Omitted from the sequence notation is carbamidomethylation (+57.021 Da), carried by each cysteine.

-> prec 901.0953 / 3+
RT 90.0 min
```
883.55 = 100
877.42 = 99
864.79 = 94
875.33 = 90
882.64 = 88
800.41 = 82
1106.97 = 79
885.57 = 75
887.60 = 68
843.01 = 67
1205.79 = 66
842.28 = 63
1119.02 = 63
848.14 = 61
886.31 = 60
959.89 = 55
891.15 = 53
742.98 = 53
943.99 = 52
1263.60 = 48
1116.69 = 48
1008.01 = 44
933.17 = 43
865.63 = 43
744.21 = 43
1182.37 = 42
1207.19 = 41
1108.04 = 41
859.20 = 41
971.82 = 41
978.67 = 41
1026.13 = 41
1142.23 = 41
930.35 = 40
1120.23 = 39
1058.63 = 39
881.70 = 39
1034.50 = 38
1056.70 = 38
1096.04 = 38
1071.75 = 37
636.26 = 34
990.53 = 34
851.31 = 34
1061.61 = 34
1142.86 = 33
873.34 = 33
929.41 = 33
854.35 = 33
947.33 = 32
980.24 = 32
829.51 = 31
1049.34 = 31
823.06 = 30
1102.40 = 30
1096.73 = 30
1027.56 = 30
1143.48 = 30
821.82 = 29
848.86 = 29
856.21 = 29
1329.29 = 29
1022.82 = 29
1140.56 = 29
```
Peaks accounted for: y7 (800.41), y8 +E (929.41), y17^2 (1026.13), y18^2 +A (1061.61), y20^2 +QL (1182.37), b15^2 (886.31), b19^2 (1106.97), b21^2 +AE (1207.19), b22^2 +I (1263.60), b20^2 or y10 (1142.86)
Proposed sequence: YSSQLAQM(+15.99)QCMITNVEAQLAEIR as its M+1 isotope
Confidence: long shot
Neutral mass: 2700.264 Da (M+1 peak)

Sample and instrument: Protein cleavage by trypsin. Fragmentation type: CID. The fragment scans are low resolution (about ±0.5 m/z).